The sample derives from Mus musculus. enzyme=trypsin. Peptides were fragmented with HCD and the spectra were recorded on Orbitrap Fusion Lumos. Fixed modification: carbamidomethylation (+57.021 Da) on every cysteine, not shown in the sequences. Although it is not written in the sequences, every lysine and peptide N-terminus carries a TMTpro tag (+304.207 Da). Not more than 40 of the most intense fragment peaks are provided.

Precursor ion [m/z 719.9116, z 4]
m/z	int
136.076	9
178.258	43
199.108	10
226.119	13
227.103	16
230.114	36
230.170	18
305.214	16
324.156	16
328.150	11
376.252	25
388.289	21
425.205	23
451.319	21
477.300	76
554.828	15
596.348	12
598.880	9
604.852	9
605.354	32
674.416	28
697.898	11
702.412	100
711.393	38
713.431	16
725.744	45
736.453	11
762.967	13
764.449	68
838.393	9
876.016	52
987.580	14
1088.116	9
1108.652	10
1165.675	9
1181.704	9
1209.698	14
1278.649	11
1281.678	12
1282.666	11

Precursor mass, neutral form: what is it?
2875.617 Da; that is (m/z − 1.00728) times 4.

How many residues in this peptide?
The peptide is 18 residues long.

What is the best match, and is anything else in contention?
1. ATPQPPETPEVTQKPSEK (confident, 99%)

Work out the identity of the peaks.
internal TP: 199.108
internal PQ: 226.119
internal PE: 227.103
internal TQ: 230.114
tag ion: 305.214
internal PPE: 324.156
internal PET: 328.150
b1: 376.252
internal PPET: 425.205
y1: 451.319
b2: 477.300
y5²⁺: 598.880
a4: 674.416
b4: 702.412
y7²⁺: 713.431
y14³⁺: 725.744
y8²⁺: 762.967
y4: 764.449
y10²⁺: 876.016
internal PEVTQK: 987.580
y14²⁺: 1088.116

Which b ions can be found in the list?
b1, b2 and b4.

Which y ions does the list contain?
y1, y4, y5, y7, y8, y10 and y14.

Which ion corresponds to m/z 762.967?
m/z 762.967: y8²⁺, the last 8 residues (VTQKPSEK), charge 2+.